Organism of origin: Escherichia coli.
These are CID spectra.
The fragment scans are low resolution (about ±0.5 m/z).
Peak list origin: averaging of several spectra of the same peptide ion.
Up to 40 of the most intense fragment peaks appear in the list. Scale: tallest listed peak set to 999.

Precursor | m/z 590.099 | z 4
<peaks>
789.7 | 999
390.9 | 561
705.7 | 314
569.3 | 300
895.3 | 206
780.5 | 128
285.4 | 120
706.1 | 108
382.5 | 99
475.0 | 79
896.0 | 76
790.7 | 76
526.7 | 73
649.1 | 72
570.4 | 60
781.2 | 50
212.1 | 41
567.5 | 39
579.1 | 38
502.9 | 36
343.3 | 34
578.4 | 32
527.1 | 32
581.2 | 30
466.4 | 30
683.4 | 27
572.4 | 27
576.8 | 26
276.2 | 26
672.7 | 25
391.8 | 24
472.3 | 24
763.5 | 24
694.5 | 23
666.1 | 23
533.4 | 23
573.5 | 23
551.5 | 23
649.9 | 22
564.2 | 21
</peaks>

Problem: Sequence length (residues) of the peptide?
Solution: The peptide is 22 residues long.

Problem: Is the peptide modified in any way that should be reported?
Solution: No, none.

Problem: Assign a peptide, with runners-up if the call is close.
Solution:
* LKLASILAKLMNLPAPNPEAPR 99%

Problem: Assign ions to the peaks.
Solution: b15^2 (789.7); y7^2 (390.9); b13^2 (705.7); y5 (569.3); b17^2 (895.3); y7 (780.5); y5^2 (285.4); b12^2 (649.1); y5 13C (570.4); y3 (343.3); y6 (683.4); y4 (472.3)

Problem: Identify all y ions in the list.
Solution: y3, y4, y5, y6 and y7.

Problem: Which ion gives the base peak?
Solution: m/z 789.7 is identified as b15^2, representing the first 15 residues (LKLASILAKLMNLPA), charge 2+.